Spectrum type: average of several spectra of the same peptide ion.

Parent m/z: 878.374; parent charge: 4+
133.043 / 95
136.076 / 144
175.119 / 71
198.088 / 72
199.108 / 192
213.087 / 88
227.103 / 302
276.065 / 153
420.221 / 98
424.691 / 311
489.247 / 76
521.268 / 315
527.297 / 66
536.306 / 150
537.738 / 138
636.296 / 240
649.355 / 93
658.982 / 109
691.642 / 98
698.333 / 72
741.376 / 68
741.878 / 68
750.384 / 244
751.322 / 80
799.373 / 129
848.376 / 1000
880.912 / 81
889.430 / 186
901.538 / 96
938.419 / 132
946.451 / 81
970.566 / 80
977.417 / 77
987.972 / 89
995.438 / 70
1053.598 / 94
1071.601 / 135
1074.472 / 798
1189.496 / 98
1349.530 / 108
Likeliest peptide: [iTRAQ4plex]-LEK[iTRAQ4plex]QNST[Phospho]PESDYDNTAC[Carbamidomethyl]DPEPDDTGSTR
Reliability: 55%
Alternative assignments: [iTRAQ4plex]-LEK[iTRAQ4plex]QNS[Phospho]TPESDYDNTAC[Carbamidomethyl]DPEPDDTGSTR (45%)
Positional isomers that this scan does not fully resolve.
Protein match: ARF GTPase-activating protein GIT2 (Git2, Q9JLQ2) | Position in protein: 530-557 | Taxon: Mus musculus
Assignments, assuming the first: [(133.043, "Imm-C(cam)"), (136.076, "Imm-Y"), (175.119, "y1"), (199.108, "internal PE-CO"), (213.087, "internal DP"), (227.103, "internal PE"), (276.065, "internal C[Carbamidomethyl]D"), (420.221, "y4"), (424.691, "y8^2"), (521.268, "y5"), (536.306, "b7-H3PO4^2"), (537.738, "y10^2"), (636.296, "y6"), (649.355, "b9-H3PO4^2"), (750.384, "b11-H3PO4^2"), (751.322, "y7"), (799.373, "b11^2"), (848.376, "y8"), (880.912, "b12^2"), (889.430, "b13-H3PO4^2"), (901.538, "b5"), (938.419, "b13^2"), (946.451, "b14-H3PO4^2"), (970.566, "b6-H2O"), (977.417, "y9"), (995.438, "b14^2"), (1071.601, "b7-H3PO4"), (1074.472, "y10"), (1189.496, "y11"), (1349.530, "y12")]

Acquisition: Sample source (organism): Mus musculus. The method of fragmentation was HCD.